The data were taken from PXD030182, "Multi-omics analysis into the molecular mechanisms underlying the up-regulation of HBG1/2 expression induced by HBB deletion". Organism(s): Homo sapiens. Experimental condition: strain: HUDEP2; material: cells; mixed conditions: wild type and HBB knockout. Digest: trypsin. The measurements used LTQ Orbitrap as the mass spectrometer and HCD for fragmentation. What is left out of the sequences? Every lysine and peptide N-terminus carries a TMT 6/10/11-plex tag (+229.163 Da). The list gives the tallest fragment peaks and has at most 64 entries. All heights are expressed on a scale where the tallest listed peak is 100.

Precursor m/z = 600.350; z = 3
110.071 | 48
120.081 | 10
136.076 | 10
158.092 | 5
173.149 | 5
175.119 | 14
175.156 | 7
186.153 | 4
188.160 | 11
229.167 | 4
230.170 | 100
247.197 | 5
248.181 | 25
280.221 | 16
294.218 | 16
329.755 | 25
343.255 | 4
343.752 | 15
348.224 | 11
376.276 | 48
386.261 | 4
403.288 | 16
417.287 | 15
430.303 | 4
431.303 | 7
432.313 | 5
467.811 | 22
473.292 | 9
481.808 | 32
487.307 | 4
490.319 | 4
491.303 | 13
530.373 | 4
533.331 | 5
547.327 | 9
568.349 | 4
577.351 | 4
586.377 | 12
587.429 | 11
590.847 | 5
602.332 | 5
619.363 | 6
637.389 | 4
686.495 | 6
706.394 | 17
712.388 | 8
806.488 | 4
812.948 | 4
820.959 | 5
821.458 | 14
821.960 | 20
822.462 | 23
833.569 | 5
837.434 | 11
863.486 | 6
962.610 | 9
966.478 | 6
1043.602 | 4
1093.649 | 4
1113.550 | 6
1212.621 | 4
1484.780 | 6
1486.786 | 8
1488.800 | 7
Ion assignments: y1 = 376.276, y2 = 491.303, y3 = 619.363, y4 = 706.394, y5 = 837.434, y6 = 966.478, y7 = 1113.550, y8 = 1212.621, b1 = 587.429, b1 2+ = 294.218, b2 = 686.495, b2 2+ = 343.752, b3 = 833.569, b3 2+ = 417.287, b4 = 962.610, b4 2+ = 481.808, b5 = 1093.649, b5 2+ = 547.327, b6 2+ = 590.847, b8 2+ = 712.388, y2-H2O = 473.292, y3-NH3 = 602.332, imm. F = 120.081, whole tag = 230.170
Top hit: KVFEMSQDK
Certainty: almost certain, 99%
Calculated mass: 1798.0267 Da; Explained intensity: 49%; Backbone bonds with an ion: 8 of 8; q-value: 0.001; Protein match: DNA replication licensing factor MCM6 (MCM6, Q14566); Location: 336-344; Protein's organism: Homo sapiens